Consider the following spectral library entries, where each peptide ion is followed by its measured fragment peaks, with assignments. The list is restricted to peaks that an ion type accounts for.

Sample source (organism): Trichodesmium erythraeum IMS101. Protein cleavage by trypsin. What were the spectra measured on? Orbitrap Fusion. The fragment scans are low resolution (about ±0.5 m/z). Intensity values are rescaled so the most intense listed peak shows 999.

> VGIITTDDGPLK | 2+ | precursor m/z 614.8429
1130.48	83 y11 13C
1129.53	136 y11
1073.48	18 y10 13C
1072.49	38 y10
960.41	207 y9 13C
959.45	531 y9
846.33	999 y8
828.37	84 y8-H2O
746.32	112 y7 13C
745.32	341 y7
727.30	38 y7-H2O
700.27	28 b7
645.24	37 y6 13C
644.31	121 y6
530.26	52 y5 13C
529.26	220 y5
415.28	93 y4 13C
414.28	506 y4
383.18	24 b4
357.25	139 y3
355.19	73 a4
339.22	17 y3-H2O
270.16	331 b3
260.20	18 y2
157.10	66 b2
147.11	57 y1
Chance of being right: 99%

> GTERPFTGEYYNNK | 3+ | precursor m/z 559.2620
975.43	286 b9
887.33	306 y7
870.37	224 y7-NH3
846.36	289 b8
830.29	194 y6
790.22	187 b7 13C
789.36	366 b7
771.29	181 b7-H2O
759.27	206 y12^2
702.29	238 y5 13C
701.16	450 y5
689.26	201 b6 13C
688.29	372 b6
538.24	999 y4
444.20	372 b4 or y7^2
375.15	451 y3
358.11	243 y3-NH3
261.14	692 y2
158.97	321 b2
136.08	906 Imm-Y
Chance of being right: 99%

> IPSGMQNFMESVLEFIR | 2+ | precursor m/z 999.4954
1385.46	347 y11 13C
1384.55	326 y11
1124.35	282 y9 13C
1123.45	999 y9
992.30	180 y8
863.32	479 y7
747.94	550 y12-H2O^2
677.25	538 y5
435.20	577 y3
Chance of being right: 99%